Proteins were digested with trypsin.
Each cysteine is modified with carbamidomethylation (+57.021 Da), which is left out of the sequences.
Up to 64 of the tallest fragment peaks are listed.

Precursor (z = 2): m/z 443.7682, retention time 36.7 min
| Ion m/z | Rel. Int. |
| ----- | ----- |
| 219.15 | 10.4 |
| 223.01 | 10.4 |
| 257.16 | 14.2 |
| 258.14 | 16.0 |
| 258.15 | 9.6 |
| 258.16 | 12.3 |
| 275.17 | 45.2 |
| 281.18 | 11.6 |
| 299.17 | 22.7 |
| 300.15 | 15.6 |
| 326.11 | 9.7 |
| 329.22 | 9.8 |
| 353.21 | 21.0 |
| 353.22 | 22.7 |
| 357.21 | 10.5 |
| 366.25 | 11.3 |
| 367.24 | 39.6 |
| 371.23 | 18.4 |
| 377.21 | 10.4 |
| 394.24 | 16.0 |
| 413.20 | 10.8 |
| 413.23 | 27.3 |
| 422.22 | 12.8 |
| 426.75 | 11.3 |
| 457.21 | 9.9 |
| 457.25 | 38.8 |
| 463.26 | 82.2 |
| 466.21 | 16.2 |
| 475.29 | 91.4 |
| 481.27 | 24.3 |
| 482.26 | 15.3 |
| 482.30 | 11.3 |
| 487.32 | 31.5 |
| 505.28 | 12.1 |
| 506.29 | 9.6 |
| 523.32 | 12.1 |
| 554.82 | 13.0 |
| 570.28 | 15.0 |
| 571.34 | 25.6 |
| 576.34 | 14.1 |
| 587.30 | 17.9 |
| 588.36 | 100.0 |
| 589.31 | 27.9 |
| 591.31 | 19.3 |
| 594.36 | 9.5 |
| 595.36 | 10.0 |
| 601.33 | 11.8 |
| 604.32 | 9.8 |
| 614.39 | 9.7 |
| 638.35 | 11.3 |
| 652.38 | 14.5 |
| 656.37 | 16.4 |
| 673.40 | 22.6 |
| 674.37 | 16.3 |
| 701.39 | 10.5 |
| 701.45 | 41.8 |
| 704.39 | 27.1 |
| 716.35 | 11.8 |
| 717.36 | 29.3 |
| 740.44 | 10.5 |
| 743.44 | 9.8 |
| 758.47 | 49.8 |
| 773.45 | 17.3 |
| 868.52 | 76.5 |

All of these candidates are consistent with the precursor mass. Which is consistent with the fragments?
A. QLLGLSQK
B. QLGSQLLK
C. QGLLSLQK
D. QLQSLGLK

C, i.e. QGLLSLQK. b and y ions matched: 4 for A, 4 for B, 7 for C and 2 for D.

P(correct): 99%
Interpreted peaks: 275.17 (y2+ +QK); 475.29 (y4+ +SL); 588.36 (y5+ +L); 701.45 (y6+ +L); 758.47 (y7+ +G); 299.17 (b3+ +QGL); 740.44 (b7+); 257.16 (y2-H2O+); 258.15 (y2-NH3+); 371.23 (y3-NH3+); 571.34 (y5-NH3+); 394.24 (b4-H2O+); 481.27 (b5-H2O+); 482.26 (b5-NH3+); 594.36 (b6-H2O+)